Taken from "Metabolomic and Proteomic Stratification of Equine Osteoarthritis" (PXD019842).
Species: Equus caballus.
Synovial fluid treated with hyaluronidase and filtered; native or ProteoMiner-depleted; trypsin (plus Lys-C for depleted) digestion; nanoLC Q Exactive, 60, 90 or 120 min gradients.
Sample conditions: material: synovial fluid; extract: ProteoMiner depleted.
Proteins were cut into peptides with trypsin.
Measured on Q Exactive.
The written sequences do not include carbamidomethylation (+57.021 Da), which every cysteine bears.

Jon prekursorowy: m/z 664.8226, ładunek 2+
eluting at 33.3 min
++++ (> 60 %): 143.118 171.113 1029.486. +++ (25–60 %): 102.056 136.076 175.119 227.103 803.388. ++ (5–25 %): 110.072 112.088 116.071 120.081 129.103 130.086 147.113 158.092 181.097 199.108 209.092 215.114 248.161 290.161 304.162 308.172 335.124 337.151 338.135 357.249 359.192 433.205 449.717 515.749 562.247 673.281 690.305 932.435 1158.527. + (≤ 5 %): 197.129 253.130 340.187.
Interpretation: AVEPQ[Deamidated]LQEEER 99%
PTMs: deamidation on Q5
Elemental formula: C55H89N15O23
Mass error: +3.8 ppm
Cleavages seen: 9 of 10
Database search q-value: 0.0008
From protein: Phospholipid transfer protein (PLTP, F7CR03)
Species: Equus caballus
Explained peaks:
  143.118 a2
  1029.486 y8
  171.113 b2
  175.119 y1
  227.103 internal EP
  102.056 E immonium
  803.388 y6
  690.305 y5
  304.162 y2
  199.108 internal EP-CO
  562.247 y4
  932.435 y7
  158.092 y1-NH3
  433.205 y3
  1158.527 y9
  209.092 internal EP-H2O
  673.281 y5-NH3
  112.088 R-NH3 immonium
  340.187 internal PQ[Deamidated]L